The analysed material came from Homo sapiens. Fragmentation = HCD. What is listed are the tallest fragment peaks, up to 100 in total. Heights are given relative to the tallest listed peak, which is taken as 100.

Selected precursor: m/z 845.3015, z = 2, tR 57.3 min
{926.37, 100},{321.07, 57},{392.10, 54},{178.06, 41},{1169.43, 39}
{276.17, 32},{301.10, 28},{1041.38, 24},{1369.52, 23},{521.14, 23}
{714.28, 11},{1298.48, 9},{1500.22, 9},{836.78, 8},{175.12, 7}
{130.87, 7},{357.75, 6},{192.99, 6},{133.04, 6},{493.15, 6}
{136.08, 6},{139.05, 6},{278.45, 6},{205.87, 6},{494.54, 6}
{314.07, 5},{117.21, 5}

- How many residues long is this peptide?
  A total of 14 residues.

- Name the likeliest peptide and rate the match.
  C[Carbamidomethyl]C[Carbamidomethyl]AEGADPDC[Carbamidomethyl]YDTR - almost certain

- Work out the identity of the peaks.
  y7: 926.37
b2: 321.07
b3: 392.10
y10: 1169.43
y2: 276.17
y8: 1041.38
y12: 1369.52
b4: 521.14
y5: 714.28
y11: 1298.48
precursor-NH3^2: 836.78
y1: 175.12
a1: 133.04
a4: 493.15
imm. Y: 136.08

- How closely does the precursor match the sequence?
  We calculate m/z 845.3005, so the error is +1.1 ppm.

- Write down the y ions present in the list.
  y1, y2, y5, y7, y8, y10, y11 and y12.

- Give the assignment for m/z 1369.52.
  The peak at m/z 1369.52 is the ion y12, which here means the last 12 residues (AEGADPDCYDTR), charge 1+.